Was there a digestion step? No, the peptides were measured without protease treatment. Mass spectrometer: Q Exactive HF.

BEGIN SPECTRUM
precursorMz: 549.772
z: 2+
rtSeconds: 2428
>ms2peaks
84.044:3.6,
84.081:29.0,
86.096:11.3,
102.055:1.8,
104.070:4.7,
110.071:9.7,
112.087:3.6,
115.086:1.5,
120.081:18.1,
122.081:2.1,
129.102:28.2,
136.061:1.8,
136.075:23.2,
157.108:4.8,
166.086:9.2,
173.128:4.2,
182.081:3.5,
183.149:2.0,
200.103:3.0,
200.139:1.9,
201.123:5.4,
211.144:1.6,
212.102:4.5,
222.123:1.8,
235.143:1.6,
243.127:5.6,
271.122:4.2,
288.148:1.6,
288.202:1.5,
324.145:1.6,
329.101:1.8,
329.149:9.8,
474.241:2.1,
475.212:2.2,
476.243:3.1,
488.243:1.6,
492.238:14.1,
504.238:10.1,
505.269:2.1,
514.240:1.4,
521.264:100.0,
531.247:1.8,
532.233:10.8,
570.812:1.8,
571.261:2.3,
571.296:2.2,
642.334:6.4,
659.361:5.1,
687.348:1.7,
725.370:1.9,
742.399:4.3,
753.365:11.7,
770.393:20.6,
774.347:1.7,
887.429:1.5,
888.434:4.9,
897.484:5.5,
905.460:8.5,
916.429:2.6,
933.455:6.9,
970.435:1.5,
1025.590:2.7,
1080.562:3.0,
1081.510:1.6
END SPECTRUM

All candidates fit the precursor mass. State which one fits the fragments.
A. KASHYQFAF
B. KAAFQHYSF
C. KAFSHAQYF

Choice C, KAFSHAQYF. The counts of b and y ions that match are 4 for A, 4 for B and 8 for C.

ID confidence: 99%
What each peak is: 84.044 is Q-17 immonium; 84.081 is K-17 immonium; 110.071 is H immonium; 120.081 is F immonium; 136.075 is Y immonium; 166.086 is y1; 200.139 is b2; 329.149 is y2; 571.296 is b5; 642.334 is b6; 742.399 is a7; 753.365 is b7-17; 770.393 is b7; 905.460 is a8; 916.429 is b8-17; 933.455 is b8; 970.435 is y8